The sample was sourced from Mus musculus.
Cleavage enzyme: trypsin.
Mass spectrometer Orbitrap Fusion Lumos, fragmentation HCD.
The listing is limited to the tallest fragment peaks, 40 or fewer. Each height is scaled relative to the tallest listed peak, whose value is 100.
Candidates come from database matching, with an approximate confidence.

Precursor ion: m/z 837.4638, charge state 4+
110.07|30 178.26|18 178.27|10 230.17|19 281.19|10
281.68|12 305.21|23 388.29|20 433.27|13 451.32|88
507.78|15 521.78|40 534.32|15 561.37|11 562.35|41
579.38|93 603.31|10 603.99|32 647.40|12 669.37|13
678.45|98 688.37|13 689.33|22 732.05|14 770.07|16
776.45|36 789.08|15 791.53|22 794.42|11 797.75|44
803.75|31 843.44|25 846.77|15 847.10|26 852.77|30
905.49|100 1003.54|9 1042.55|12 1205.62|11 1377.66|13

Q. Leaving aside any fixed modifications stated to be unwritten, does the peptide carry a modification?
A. Affirmative: a TMTpro tag on the N-terminus, a TMTpro tag on K10 and a TMTpro tag on K22.

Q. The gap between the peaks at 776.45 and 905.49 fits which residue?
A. The distance between the peaks is 129.04, which fits the residue mass of glutamate (E), 129.04.

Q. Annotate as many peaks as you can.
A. 451.32 -> y1 +K(+304.21), 579.38 -> y2 +Q, 678.45 -> y3 +V, 791.53 -> y4 +I, 433.27 -> b1 +(+304.21)-Q, 534.32 -> b2 +T, 647.40 -> b3 +L, 776.45 -> b4 +E, 905.49 -> b5 +E, 1042.55 -> b6 +H, 521.78 -> b6^2, 1205.62 -> b7 +Y, 603.31 -> b7^2, 1377.66 -> b9 +GD, 689.33 -> b9^2, 603.99 -> b10^3 +K(+304.21), 1003.54 -> b12^2 +PV, 669.37 -> b12^3, 688.37 -> b13^3 +G, 732.05 -> b14^3 +M, 770.07 -> b16^3 +GG, 803.75 -> b17^3 +T, 852.77 -> b18^3 +F, 561.37 -> y2-H2O, 562.35 -> y2-NH3, 281.68 -> y2-NH3^2, 110.07 -> imm. H, 305.21 -> cleaved tag

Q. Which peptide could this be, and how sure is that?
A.
- (+304.21)-QTLEEHYGDK(+304.21)PVGMGGTFIVQK(+304.21) (99%)

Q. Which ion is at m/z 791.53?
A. Assignment for m/z 791.53: y4, i.e. the last 4 residues (IVQK), charge 1+.

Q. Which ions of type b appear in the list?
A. b1, b2, b3, b4, b5, b6, b7, b9, b10, b12, b13, b14, b16, b17 and b18.